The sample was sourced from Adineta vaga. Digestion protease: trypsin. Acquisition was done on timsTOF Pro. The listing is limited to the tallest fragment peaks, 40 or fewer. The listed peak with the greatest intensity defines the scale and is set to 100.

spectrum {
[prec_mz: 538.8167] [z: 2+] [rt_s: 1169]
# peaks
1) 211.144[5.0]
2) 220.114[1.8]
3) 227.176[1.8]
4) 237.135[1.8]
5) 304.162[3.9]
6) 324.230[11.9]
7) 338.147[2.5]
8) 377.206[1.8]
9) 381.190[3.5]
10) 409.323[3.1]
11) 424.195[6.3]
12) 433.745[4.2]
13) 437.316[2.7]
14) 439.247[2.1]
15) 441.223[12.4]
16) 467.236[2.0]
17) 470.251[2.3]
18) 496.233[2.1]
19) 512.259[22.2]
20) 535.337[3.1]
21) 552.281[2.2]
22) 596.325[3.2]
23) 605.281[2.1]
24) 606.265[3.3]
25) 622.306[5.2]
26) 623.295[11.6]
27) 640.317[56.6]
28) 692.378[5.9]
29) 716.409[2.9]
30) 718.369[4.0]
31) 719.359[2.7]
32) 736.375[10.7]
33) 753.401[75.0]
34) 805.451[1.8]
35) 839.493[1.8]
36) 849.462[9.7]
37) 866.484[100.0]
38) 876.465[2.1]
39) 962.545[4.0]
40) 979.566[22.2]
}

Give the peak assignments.
211.144 [b2] | 227.176 [internal IL] | 304.162 [y2] | 324.230 [b3] | 338.147 [internal AHE] | 377.206 [y6^2] | 424.195 [y3-17] | 433.745 [y7^2] | 437.316 [b4] | 441.223 [y3] | 512.259 [y4] | 622.306 [y5-18] | 623.295 [y5-17] | 640.317 [y5] | 736.375 [y6-17] | 753.401 [y6] | 849.462 [y7-17] | 866.484 [y7] | 962.545 [y8-17] | 979.566 [y8]

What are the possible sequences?
1. PILLQAHER (confidence 99%)